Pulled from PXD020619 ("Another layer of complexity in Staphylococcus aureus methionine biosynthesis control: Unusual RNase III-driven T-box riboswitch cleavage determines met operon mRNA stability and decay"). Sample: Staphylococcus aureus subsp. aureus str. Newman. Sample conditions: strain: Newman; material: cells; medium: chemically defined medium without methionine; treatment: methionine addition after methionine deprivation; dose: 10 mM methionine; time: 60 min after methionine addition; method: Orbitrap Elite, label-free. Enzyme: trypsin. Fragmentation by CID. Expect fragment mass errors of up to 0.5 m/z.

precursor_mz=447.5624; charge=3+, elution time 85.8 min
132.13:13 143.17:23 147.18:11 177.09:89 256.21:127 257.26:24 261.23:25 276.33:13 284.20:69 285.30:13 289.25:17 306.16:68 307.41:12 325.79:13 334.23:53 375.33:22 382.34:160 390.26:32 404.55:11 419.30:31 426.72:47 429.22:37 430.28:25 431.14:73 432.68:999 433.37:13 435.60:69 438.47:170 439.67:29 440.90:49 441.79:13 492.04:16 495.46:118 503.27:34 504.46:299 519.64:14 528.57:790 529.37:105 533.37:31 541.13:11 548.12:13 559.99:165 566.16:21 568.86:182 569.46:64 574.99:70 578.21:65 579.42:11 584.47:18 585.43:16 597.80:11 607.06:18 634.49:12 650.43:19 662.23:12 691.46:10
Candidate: (+57.02)-FEEDLFKVEK, 0.85
Theoretical neutral mass: 1339.6660 Da; Matched intensity: 25%; From protein: Serine--tRNA ligase (serS, A6QD48); Position in protein: 214-223; Species: Staphylococcus aureus; Precursor neutral mass: 1339.665 Da
Fragment ions: y8^2+ = 504.46 | y9^2+ = 568.86 | y6^2+ = 382.34 | y8-H2O^2+ = 495.46 | a1 = 177.09 | a2 = 306.16 | b4 = 578.21 | b2 = 334.23 | y4 = 503.27 | b8^2+ = 533.37 | y3 = 375.33